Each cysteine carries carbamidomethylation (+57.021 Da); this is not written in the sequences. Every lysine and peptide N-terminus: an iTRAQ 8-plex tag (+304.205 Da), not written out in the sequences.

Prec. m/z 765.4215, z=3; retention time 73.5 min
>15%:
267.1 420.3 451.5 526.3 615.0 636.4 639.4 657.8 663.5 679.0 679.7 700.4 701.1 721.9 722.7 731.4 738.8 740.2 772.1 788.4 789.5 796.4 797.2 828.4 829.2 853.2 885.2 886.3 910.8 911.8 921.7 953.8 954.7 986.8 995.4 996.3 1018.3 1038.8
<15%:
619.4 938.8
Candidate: DM(+15.99)VKELSDIIHEQI
Estimated confidence: favoured
Other possibilities: DM(+15.99)VKELSDIIHEQL - outside chance
Precursor neutral mass: 2293.243 Da
Peaks accounted for, taking the likeliest candidate: 420.3: b1; 526.3: y4; 636.4: b11+++; 639.4: y5; 721.9: b13+++; 772.1: b8++; 828.4: b9++; 885.2: b10++; 953.8: b11++; 1018.3: b12++

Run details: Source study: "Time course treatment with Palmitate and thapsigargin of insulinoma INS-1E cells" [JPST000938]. Sample from Rattus rattus. Digestion: trypsin. The peptide ions were fragmented by CID; the mass spectrometer was LTQ Orbitrap Velos. Fragments were measured at unit resolution, so match them within 0.5 m/z.